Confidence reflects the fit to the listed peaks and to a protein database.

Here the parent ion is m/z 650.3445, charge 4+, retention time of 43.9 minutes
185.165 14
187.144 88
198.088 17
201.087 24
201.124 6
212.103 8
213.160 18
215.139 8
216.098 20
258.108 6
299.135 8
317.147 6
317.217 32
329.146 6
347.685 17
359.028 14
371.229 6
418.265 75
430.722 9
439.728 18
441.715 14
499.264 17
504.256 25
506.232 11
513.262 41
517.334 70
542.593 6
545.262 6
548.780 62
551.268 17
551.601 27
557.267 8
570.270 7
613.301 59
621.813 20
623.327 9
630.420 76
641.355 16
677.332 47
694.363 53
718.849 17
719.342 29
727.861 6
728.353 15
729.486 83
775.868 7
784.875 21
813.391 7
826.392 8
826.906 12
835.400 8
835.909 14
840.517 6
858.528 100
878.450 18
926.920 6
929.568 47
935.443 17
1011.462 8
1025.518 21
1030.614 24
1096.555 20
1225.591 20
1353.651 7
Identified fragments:
int VL-CO	185.165
a2	187.144
int TN-H2O	198.088
int AE	201.087
y4-NH3 2+	201.124
int VL	213.160
b2	215.139
int TN	216.098
int EQ	258.108
int TNT-H2O	299.135
int TNT	317.147
y3	317.217
int AEQ	329.146
b6 2+	347.685
int LVTG	371.229
y4	418.265
b8-H2O 2+	430.722
b8 2+	439.728
b9-H2O 2+	504.256
b9 2+	513.262
y5	517.334
b10 2+	548.780
b15 3+	557.267
b11 2+	613.301
b5	623.327
y6	630.420
b12 2+	677.332
b6	694.363
b13-H2O 2+	718.849
b13-NH3 2+	719.342
b13 2+	727.861
y7	729.486
b14-H2O 2+	775.868
b14 2+	784.875
b15-H2O 2+	826.392
b15 2+	835.400
b15 2+ 13C	835.909
y8-H2O	840.517
y8	858.528
b8	878.450
b17-NH3 2+	926.920
y9	929.568
b17 2+	935.443
b9	1025.518
y10	1030.614
b10	1096.555
b11	1225.591
b12	1353.651
Likeliest peptide: TIHRDAPSFAEQTNTAEVLVTGIK
Probability correct: 0.99
Competing matches: nothing close
Mods: none; Bonds covered: 17 of 23; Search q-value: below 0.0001; Protein match: ATP synthase subunit beta (atpD, Q9A2V9); Location: 171-194; Protein's organism: Caulobacter vibrioides; Observed mass: 2597.349 Da

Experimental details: Taxonomy: Caulobacter vibrioides. Digestion: trypsin. Instrument used: Q Exactive Plus. Fragmentation used: HCD.